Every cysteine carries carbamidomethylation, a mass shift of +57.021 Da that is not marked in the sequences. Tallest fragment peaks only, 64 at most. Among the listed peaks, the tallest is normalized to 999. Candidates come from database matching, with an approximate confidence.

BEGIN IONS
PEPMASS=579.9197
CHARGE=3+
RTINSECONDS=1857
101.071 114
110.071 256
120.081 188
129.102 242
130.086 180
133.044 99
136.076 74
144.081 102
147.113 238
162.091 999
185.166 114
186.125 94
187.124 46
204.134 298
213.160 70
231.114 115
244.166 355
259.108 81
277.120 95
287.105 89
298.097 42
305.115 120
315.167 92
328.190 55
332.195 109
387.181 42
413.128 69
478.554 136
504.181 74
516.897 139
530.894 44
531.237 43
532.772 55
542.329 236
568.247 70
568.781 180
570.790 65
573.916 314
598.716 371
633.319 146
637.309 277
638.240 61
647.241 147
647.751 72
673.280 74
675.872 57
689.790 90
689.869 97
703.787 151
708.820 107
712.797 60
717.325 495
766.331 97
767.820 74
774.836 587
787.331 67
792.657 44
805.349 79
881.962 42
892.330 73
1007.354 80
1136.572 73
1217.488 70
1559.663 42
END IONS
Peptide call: (ac)-FDCHYCRDPLQGK (99%)
PTMs: acetylation on the N-terminus; Elemental formula: C74H108N22O23S2; Error: -1.5 ppm; Explained intensity: 74%; From protein: Four and a half LIM domains protein 1 (FHL1, Q13642); Residues: 5-17; Neutral mass: 1736.737 Da
Ions assigned: a1 (162.091), y12++ (774.836), y11++ (717.325), b8++ (598.716), prec-H2O+++ (573.916), y2 (204.134), y10++ (637.309), imm H (110.071), y1-H2O (129.102), y1 (147.113), y5 (542.329), imm F (120.081), y9++ (568.781), y1-NH3 (130.086), b10++ (703.787), b9++ (647.241), y12+++ (516.897), y11+++ (478.554), b2 (305.115), imm Q (101.071), y3 (332.195), y11-NH3++ (708.820), imm C(cam) (133.044), y12-NH3++ (766.331), a2 (277.120), y2-H2O (186.125), y3-NH3 (315.167), b2-H2O (287.105), b11++ (767.820), imm Y (136.076), y9 (1136.572), b12-H2O++ (787.331), b9-H2O++ (638.240), CH internal (298.097)

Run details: This one is from Homo sapiens. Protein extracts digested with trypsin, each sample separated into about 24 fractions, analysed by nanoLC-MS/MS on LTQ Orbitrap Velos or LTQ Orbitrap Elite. Enzyme: trypsin. Fragmentation was carried out by HCD.